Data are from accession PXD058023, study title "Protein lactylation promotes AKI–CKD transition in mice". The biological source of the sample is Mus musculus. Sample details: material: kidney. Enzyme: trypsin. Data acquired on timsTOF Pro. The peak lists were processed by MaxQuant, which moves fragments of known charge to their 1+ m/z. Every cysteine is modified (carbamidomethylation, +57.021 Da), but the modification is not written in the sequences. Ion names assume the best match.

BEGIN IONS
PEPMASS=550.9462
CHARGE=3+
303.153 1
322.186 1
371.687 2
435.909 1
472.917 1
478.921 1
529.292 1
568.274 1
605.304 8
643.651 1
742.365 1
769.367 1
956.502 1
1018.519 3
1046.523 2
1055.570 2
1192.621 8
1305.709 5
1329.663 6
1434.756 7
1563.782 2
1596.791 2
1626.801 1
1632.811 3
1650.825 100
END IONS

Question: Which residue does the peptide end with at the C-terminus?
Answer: R (arginine).

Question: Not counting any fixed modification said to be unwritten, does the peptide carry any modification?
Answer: Yes; hydroxyisobutyrylation on K7.

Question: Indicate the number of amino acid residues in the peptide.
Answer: The peptide has 13 residues.

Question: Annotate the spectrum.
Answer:
| m/z | ion |
|---|---|
| 322.186 | y2 +FR |
| 605.304 | y5 +PAD |
| 303.153 | y5^2 |
| 742.365 | y6 +H |
| 371.687 | y6^2 |
| 956.502 | y7 +K[+86.0368] |
| 1055.570 | y8 +V |
| 1192.621 | y9 +H |
| 1305.709 | y10 +I |
| 435.909 | y10^3 |
| 1434.756 | y11 +E |
| 478.921 | y11^3 |
| 1563.782 | y12 +E |
| 1046.523 | b8 |
| 1329.663 | b11 +PAD |
| 1650.825 | precursor |

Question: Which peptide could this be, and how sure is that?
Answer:
1. SEEIHVK[+86.0368]HPADFR: high, 90%